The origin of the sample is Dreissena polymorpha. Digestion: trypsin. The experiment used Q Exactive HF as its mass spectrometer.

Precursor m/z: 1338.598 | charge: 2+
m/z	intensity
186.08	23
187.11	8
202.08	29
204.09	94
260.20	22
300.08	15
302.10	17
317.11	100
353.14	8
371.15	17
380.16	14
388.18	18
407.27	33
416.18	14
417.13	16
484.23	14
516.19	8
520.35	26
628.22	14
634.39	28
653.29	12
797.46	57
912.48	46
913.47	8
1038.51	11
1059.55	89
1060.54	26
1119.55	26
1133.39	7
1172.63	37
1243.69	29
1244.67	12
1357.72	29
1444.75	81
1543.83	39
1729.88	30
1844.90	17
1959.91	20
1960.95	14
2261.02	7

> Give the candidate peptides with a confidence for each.
1. SNDVDDADDGEVSNAIFDYNLFLK (high)

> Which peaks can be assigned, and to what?
187.11 = internal VS, 202.08 = b2, 260.20 = y2, 300.08 = b3-NH3, 302.10 = internal DDA, 317.11 = b3, 388.18 = a4, 407.27 = y3, 416.18 = b4, 417.13 = internal DDAD, 520.35 = y4, 628.22 = b6-H2O, 634.39 = y5, 797.46 = y6, 912.48 = y7, 1059.55 = y8, 1133.39 = b11, 1172.63 = y9, 1243.69 = y10, 1357.72 = y11, 1444.75 = y12, 1543.83 = y13, 1729.88 = y15, 1844.90 = y16, 1959.91 = y17, 2261.02 = y20

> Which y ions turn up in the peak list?
y2, y3, y4, y5, y6, y7, y8, y9, y10, y11, y12, y13, y15, y16, y17 and y20.